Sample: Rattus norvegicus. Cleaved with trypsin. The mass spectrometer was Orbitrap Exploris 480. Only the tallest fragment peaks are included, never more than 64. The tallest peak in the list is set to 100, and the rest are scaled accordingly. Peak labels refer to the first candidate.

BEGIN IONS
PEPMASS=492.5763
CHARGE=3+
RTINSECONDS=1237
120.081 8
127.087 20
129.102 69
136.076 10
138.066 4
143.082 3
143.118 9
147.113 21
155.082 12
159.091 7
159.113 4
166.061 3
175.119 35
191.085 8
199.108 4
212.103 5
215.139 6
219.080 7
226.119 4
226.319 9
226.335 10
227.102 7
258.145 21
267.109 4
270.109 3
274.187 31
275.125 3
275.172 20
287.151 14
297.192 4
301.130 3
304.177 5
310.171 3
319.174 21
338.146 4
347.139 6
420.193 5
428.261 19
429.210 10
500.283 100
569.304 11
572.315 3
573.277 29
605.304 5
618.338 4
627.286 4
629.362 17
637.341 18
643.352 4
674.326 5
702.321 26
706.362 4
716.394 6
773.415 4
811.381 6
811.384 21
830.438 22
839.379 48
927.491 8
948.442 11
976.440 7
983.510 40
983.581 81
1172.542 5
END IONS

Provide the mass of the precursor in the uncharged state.
1474.707 Da, from (m/z − 1.00728) × 3.

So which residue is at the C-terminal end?
Arginine (R)

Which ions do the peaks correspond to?
y_1 +R: 175.119
y_2 +V: 274.187
y_4 +PE: 500.283
y_5 +H: 637.341
y_5++: 319.174
y_10: 1172.542
b_2 +FR: 304.177
b_5 +PGD: 573.277
b_6 +E: 702.321
b_7 +H: 839.379
b_7++: 420.193
b_8 +H: 976.440
y_5-H2O++: 310.171
b_2-NH3: 287.151
a_6: 674.326
a_7: 811.384
a_8: 948.442
int(PGD): 270.109
immonium F: 120.081

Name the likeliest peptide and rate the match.
FRPGDEHHPEVR
Confidence in the match: secure, 99%

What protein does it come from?
Phospholysine phosphohistidine inorganic pyrophosphate phosphatase (Lhpp, Q5I0D5), residues 238 to 249 (not unique: other genes encoding it, 1).

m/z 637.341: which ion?
Peak m/z 637.341 -> y_5: the last 5 residues (HPEVR), charge 1+.

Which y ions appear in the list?
y1, y2, y4, y5 and y10.